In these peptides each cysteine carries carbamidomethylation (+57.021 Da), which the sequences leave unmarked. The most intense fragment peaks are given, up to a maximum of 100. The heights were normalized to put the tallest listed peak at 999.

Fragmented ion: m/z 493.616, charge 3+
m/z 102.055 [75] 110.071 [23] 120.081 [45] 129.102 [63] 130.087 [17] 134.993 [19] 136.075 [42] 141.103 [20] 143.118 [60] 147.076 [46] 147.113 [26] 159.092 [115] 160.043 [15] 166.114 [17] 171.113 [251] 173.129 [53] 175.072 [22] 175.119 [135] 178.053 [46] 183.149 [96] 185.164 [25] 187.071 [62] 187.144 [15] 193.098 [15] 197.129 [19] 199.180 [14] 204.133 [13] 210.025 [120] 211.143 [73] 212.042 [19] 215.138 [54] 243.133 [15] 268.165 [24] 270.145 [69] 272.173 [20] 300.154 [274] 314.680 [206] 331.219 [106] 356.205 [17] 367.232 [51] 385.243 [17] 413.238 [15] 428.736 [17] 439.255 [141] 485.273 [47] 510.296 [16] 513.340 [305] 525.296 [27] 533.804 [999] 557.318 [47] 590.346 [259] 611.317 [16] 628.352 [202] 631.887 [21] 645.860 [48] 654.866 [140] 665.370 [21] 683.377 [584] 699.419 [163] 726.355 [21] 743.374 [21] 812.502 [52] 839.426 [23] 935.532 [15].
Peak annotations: 102.055 is imm E | 143.118 is a2 | 166.114 is y2++ | 171.113 is b2 | 175.119 is y1 | 183.149 is int. LP-CO | 187.071 is int. GE | 211.143 is int. LP | 215.138 is int. EL-CO | 243.133 is int. EL | 300.154 is b3 | 314.680 is y5++ | 331.219 is y2 | 385.243 is a4 | 413.238 is b4 | 428.736 is y7++ | 439.255 is int. PLLD | 485.273 is y8++ | 510.296 is b5 | 525.296 is y9-NH3++ | 533.804 is y9++ | 557.318 is y4 | 590.346 is y10++ | 628.352 is y5 | 645.860 is y11-H2O++ | 654.866 is y11++ | 683.377 is y12++ | 726.355 is y6-NH3 | 743.374 is y6
Possible peptides:
  LGELPLLDAPERR (prob. 0.99)
Modifications: none
Chemical formula: C65H111N19O20
Calculated monoisotopic mass: 1477.8253 Da
Bond coverage: 11 of 12
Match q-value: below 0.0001
Organism: Pseudomonas aeruginosa

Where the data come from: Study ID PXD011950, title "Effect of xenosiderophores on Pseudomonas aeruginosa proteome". Sample from Pseudomonas aeruginosa PAO1. Experimental condition: strain: PAO1; material: cell lysate; medium: iron-starvation medium. Enzymatic digestion was performed using trypsin. Measured on Q Exactive.